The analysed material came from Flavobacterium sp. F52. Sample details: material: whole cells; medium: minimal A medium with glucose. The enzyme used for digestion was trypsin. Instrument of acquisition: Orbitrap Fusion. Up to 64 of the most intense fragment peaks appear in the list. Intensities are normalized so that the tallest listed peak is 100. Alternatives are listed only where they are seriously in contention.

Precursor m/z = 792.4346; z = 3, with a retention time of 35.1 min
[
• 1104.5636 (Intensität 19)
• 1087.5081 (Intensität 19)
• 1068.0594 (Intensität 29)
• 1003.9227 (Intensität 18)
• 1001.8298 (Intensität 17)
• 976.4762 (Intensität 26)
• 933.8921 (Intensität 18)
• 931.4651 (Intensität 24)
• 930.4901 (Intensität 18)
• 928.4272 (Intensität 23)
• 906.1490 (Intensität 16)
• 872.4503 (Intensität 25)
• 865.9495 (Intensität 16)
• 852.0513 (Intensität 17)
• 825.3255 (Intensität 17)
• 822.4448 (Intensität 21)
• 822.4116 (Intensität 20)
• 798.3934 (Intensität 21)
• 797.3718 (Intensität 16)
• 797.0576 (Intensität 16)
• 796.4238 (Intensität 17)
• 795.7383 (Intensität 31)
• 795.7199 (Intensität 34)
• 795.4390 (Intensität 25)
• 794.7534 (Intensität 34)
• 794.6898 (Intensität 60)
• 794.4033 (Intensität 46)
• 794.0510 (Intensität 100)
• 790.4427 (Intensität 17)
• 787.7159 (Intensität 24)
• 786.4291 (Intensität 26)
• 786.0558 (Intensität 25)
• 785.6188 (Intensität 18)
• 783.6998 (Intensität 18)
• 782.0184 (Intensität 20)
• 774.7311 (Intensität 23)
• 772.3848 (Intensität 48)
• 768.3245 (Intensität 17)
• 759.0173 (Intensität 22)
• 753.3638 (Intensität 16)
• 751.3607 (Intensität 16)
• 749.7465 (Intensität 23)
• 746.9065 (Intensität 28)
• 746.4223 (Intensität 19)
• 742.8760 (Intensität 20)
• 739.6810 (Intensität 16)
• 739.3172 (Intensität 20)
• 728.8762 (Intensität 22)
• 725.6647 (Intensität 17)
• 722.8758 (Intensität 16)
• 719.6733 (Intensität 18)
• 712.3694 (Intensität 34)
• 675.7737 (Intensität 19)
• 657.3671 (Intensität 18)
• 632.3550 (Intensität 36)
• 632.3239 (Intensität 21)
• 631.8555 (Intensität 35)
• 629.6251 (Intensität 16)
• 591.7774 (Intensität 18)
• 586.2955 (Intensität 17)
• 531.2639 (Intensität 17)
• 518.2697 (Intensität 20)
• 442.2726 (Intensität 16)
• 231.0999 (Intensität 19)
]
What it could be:
1) KIEGLEHIDKVIDIDQSPIGR: fairly high, 90%
Molecular formula: C104H175N29O34; Theoretical neutral mass: 2374.2856 Da; Explained intensity: 13%; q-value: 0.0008; Neutral mass: 2374.282 Da
Peak labels: 442.2726 [y4]; 518.2697 [b9++]; 631.8555 [b11++]; 632.3550 [b11++ isotope]; 657.3671 [y6]; 772.3848 [y7]; 786.4291 [p-H2O+++]